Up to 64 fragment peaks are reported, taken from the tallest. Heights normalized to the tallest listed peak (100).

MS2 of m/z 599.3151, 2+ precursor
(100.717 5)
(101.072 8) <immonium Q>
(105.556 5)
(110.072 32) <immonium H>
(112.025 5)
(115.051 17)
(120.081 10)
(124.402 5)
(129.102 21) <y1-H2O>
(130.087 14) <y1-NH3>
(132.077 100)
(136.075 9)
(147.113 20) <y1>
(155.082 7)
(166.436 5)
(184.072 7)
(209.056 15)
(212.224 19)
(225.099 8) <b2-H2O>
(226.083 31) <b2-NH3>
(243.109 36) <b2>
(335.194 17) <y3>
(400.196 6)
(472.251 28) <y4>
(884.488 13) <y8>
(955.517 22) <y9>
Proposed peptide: NQADALIHSTK
Estimated confidence: almost certain
Alternatives: none close
Modifications: none | Formula: C50H84N16O18 | Theoretical neutral mass: 1196.6149 Da | Share of listed intensity explained: 54% | From protein: Chaperone protein DnaK (dnaK, Q0K757) | Position in protein: 538-548 | Order taken from the database: N1-Q2, D4-I7, S9-T10

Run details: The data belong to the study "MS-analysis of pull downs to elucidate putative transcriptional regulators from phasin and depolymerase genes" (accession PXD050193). The sample analysed here came from Cupriavidus necator H16. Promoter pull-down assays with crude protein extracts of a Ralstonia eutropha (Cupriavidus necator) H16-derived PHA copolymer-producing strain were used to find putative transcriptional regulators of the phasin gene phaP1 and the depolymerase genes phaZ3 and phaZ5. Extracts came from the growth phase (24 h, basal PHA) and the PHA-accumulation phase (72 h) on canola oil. Sample conditions: strain: Re2058/pCB113 (derived from H16); material: promoter pull-down eluate from crude protein extract; medium: mineral salts medium with canola oil and urea; treatment: promoter DNA pull-down. Proteolytic enzyme: trypsin. Recorded on Q Exactive HF. Multiply charged fragments may be listed at their singly charged m/z, since the data were charge-deconvoluted.